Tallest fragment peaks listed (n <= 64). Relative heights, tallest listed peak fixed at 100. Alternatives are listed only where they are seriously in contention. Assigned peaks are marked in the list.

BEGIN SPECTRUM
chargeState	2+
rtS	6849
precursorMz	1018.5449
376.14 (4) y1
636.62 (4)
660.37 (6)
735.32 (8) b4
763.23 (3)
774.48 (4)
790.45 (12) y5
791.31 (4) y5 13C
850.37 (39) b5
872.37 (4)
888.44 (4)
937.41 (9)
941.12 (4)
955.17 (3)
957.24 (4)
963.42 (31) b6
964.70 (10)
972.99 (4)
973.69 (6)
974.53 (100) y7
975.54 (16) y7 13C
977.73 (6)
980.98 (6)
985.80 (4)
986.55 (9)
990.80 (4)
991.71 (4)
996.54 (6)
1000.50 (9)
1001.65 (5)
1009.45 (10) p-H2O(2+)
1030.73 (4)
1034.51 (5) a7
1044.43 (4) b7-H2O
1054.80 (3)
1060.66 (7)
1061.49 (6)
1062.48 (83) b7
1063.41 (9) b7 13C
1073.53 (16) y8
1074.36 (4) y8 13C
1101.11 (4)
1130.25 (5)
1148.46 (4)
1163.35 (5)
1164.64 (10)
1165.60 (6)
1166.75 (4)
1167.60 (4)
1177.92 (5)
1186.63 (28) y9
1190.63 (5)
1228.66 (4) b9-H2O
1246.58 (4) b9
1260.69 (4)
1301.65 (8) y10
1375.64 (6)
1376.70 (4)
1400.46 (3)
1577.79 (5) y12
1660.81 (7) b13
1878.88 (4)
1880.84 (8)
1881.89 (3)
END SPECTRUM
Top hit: [TMT6plex]-TQFEDLVPSPTSEK[TMT6plex]
Certainty: high
Modifications: a TMT 6/10/11-plex tag on the N-terminus and a TMT 6/10/11-plex tag on K14 | Elemental formula: C85[13C]8H148N18[15N]2O30 | Theoretical neutral mass: 2035.0879 Da | Precursor error: -6.2 ppm | Explained intensity: 65% | Bonds covered: 7 of 13 | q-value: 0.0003 | Source protein: Dystrobrevin alpha (DTNA, Q9Y4J8) | Protein positions: 654-667 | Species: Homo sapiens | Order taken from the database: T1-Q2, F3-E4, P8-S9, P10-E13

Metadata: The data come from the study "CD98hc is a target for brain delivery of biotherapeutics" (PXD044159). The sample comes from Homo sapiens. Proteins were cut into peptides with trypsin. Instrument: Orbitrap Fusion; fragmentation: CID. Expect fragment mass errors of up to 0.5 m/z.